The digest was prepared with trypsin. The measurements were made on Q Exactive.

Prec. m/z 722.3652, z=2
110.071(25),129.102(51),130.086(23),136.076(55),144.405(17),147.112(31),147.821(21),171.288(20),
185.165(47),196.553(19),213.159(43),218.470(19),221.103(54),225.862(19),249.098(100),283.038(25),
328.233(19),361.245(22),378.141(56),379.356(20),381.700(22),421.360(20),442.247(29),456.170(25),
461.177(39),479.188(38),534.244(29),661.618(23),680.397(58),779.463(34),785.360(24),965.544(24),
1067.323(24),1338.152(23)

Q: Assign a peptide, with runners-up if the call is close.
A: [-17.0265]-QHETWVGVYTLK, 99%

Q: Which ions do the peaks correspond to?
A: b2 at 249.10; y6 at 680.40; b3 at 378.14; Y immonium at 136.08; a2 at 221.10; y1-H2O at 129.10; b4-H2O at 461.18; b4 at 479.19; y7 at 779.46; y1 at 147.11; internal WVGV at 442.25; H immonium at 110.07; y8 at 965.54; y1-NH3 at 130.09; y3 at 361.25

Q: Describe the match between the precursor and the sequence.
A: The m/z should be 722.3670 in theory, so the error is -2.5 ppm.

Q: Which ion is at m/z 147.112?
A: The peak at m/z 147.112 is the ion y1, which here means the last residue (K), charge 1+.